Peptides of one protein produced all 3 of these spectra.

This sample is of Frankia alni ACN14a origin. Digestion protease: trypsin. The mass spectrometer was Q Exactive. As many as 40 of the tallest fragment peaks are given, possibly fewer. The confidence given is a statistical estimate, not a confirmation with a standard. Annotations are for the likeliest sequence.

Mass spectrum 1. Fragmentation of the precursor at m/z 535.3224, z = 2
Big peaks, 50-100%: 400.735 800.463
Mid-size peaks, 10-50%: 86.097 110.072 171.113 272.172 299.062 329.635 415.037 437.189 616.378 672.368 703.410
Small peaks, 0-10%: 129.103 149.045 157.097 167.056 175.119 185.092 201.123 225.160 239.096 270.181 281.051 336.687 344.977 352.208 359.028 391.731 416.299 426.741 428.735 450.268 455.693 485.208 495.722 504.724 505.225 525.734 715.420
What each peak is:
416.30,y3 +IRK
616.38,y5 +AE
703.41,y6 +S
352.21,y6++
800.46,y7 +P
400.74,y7++
450.27,y8++ +V
171.11,b2 +LG
270.18,b3 +V
129.10,y1-H2O
391.73,y7-H2O++
157.10,int GV
185.09,int PS
86.10,L/I immonium
Likeliest peptide: LGVPSAEIRK, 0.99

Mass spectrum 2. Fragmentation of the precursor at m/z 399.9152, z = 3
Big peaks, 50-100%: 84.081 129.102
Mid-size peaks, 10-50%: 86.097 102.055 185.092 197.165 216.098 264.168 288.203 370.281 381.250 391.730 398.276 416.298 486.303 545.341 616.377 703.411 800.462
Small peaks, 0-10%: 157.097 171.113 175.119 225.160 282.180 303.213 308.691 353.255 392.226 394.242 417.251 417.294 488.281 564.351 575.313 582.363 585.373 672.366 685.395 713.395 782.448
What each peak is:
303.21,y2 +RK
416.30,y3 +I
545.34,y4 +E
616.38,y5 +A
308.69,y5++
703.41,y6 +S
800.46,y7 +P
398.28,b4
582.36,b6 +PS
782.45,b8 +AE
129.10,y1-H2O
264.17,y4-H2O++
685.40,y6-H2O
225.16,b2-NH3
282.18,b3-NH3
381.25,b4-NH3
564.35,b6-H2O
370.28,a4
394.24,precursor-NH3+++
157.10,int GV
171.11,int LG
185.09,int PS
84.08,K-NH3 immonium
86.10,L/I immonium
102.06,E immonium
Likeliest peptide: KLGVPSAEIRK, 0.99

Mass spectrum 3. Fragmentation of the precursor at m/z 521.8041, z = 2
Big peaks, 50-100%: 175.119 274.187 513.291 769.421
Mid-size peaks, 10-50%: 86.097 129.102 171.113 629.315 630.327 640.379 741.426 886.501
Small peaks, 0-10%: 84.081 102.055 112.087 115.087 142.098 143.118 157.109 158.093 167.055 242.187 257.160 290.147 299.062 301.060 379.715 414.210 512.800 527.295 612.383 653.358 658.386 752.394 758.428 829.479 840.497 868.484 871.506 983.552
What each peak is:
175.12,y1 +R
274.19,y2 +V
829.48,y7
886.50,y8 +G
414.21,b4
527.30,b5 +I
640.38,b6 +I
769.42,b7 +E
868.48,b8 +V
157.11,y1-H2O
158.09,y1-NH3
257.16,y2-NH3
752.39,b7-NH3
612.38,a6
741.43,a7
840.50,a8
512.80,precursor-H2O++
513.29,precursor-NH3++
86.10,L/I immonium
102.06,E immonium
112.09,R-NH3 immonium
Likeliest peptide: RGAEIIEVR, 0.99

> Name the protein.
Malate dehydrogenase (mdh, Q0RE66).

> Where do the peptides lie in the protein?
KLGVPSAEIRK (171-181), LGVPSAEIRK (172-181), RGAEIIEVR (227-235).

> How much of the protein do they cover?
That is 20 of 329 residues, so 6%.